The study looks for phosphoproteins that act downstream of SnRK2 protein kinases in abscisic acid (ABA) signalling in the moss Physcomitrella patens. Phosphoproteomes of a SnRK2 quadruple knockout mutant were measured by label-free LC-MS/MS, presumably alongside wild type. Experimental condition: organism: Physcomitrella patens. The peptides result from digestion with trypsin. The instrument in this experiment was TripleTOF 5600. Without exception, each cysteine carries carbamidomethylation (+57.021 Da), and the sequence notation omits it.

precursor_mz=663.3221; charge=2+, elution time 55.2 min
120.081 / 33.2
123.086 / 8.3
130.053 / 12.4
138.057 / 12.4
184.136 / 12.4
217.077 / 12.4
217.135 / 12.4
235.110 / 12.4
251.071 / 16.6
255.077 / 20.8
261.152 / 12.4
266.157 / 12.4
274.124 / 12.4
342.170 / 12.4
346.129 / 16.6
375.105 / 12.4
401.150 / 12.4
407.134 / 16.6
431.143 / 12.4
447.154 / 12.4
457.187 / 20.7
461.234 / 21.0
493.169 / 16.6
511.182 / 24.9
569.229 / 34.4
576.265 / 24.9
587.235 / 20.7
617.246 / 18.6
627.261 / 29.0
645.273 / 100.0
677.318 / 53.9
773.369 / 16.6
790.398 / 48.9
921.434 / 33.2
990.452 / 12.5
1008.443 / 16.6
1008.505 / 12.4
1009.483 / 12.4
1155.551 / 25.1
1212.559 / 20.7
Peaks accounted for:
261.152: y2
461.234: y4
576.265: y5
677.318: y6
790.398: y7
921.434: y8
1155.551: y10
1212.559: y11
773.369: y7-NH3
990.452: y9-H2O
120.081: imm(F)
Peptide: IGFSMITDAENK (confidence 0.99)
Modifications: none; Formula: C57H92N14O20S; Calculated monoisotopic mass: 1324.6333 Da; Error: -2.8 ppm; Cleavages seen: 8 of 11; Precursor neutral mass: 1324.630 Da